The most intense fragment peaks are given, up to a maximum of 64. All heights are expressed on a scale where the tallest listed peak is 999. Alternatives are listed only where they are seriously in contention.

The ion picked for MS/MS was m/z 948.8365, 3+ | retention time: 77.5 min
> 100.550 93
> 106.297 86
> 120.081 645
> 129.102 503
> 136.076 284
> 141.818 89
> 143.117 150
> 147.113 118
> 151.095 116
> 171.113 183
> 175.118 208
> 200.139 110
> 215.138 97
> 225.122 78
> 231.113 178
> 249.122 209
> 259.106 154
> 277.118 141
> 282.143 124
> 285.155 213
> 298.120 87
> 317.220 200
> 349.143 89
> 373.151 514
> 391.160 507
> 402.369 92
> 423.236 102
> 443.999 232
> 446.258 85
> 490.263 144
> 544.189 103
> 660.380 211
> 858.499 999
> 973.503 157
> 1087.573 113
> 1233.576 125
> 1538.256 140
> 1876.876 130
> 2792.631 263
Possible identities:
* EFNLLGLNLKEDGSVELDPTTLEGLK (fairly confident)
Modifications: none
Precursor error: +2.5 ppm
Share of listed intensity explained: 63%
Backbone bonds with an ion: 8 of 25
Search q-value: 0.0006
Measured neutral mass: 2843.488 Da
What each peak is:
m/z 147.11: y1 +K
m/z 317.22: y3 +GL
m/z 446.26: y4 +E
m/z 660.38: y6 +TL
m/z 858.50: y8 +PT
m/z 973.50: y9 +D
m/z 277.12: b2 +EF
m/z 391.16: b3 +N
m/z 129.10: y1-H2O
m/z 259.11: b2-H2O
m/z 373.15: b3-H2O
m/z 249.12: a2
m/z 143.12: int. LG-CO
m/z 171.11: int. LG
m/z 215.14: int. TL
m/z 285.16: int. GLN
m/z 120.08: immonium F

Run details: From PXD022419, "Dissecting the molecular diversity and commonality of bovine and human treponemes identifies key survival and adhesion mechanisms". Sample details: material: cell pellet. Peptides were generated by digestion with trypsin. Data were collected on Q Exactive.